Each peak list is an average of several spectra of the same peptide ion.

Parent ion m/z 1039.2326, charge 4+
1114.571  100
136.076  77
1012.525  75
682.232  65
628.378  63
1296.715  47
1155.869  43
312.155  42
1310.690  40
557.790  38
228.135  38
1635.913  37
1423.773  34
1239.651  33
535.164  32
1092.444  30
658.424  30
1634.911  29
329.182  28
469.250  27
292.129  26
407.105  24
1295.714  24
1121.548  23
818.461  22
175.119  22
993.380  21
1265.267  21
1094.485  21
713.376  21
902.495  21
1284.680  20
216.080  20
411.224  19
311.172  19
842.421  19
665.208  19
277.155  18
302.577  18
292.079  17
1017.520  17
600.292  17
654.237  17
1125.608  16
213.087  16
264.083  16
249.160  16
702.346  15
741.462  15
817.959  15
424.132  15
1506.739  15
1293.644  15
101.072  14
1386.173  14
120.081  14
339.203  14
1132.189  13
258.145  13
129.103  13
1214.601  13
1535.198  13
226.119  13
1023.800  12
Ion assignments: imm Q at 101.072 | imm F at 120.081 | y_1-H2O at 129.103 | imm Y at 136.076 | internal-NI at 228.135 | y_2-NH3 at 258.145 | a_2 at 264.083 | b_2 at 292.079 | internal-YQ at 292.129 | internal-PVD at 312.155 | b_3 at 407.105 | internal-PVDV at 411.224 | y_4 at 469.250 | b_4 at 535.164 | y_5 at 600.292 | a_5 at 654.237 | b_5-NH3 at 665.208 | b_5 at 682.232 | internal-PVDVYQ at 702.346 | y_6 at 713.376 | y_7 at 842.421 | b_8 at 993.380 | y_9 at 1012.525 | b_9 at 1092.444 | y_20^2+ at 1121.548 | y_10 at 1125.608 | y_22^2+ at 1214.601 | y_11 at 1239.651 | y_24^2+ at 1293.644 | y_12 at 1310.690 | y_27^2+ at 1386.173 | y_13 at 1423.773
Peptide call: C[+57.0215]MDQFPVDVYQGGAGTSVNM[+15.9949]NTNEVLANIGLELMGHQK - 99%
Mods: carbamidomethylation on C1 and oxidation on M20; Matched intensity: 51%; Order taken from the database: C1-M2, P6-D8, Y10-Q11, G12-A14, G15-T16, S17-V18, N19-V25, G30-L31, G35-K38

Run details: organism=Escherichia coli. Fragmented by HCD.